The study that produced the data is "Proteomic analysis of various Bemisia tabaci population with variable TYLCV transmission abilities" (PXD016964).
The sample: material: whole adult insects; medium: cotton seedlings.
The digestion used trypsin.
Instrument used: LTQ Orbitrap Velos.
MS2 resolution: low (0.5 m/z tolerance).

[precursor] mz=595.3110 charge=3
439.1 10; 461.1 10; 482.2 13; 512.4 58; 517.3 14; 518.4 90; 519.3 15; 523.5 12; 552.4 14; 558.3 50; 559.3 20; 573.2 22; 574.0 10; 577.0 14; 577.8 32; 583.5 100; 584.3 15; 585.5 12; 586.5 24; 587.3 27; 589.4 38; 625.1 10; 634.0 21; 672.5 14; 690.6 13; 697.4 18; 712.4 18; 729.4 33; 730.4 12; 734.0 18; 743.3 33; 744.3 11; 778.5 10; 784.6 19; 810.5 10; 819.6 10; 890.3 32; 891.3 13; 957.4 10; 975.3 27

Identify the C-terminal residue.
Lysine, i.e. K.

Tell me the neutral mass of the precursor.
1782.911 Da, i.e. (m/z − 1.00728) × 3.

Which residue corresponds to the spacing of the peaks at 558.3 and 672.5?
For a gap of 114.2, the match is asparagine (N), with residue mass 114.0.

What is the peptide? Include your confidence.
ESTSLKDFFGNPSVKK
Reliability: 99%
Alternative assignments: none in contention

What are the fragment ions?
[(439.1, "y8^2+"), (512.4, "y9^2+"), (518.4, "b5"), (519.3, "b5 isotope"), (558.3, "y5"), (559.3, "y5 isotope"), (589.4, "prec-H2O^3+"), (634.0, "y11^2+"), (672.5, "y6"), (690.6, "y12^2+"), (712.4, "y7-NH3"), (729.4, "y7"), (730.4, "y7 isotope"), (734.0, "y13^2+"), (743.3, "b7-H2O"), (744.3, "b7-H2O isotope"), (784.6, "y14^2+")]

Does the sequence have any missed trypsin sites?
Uncut after K6 and K15; total 2.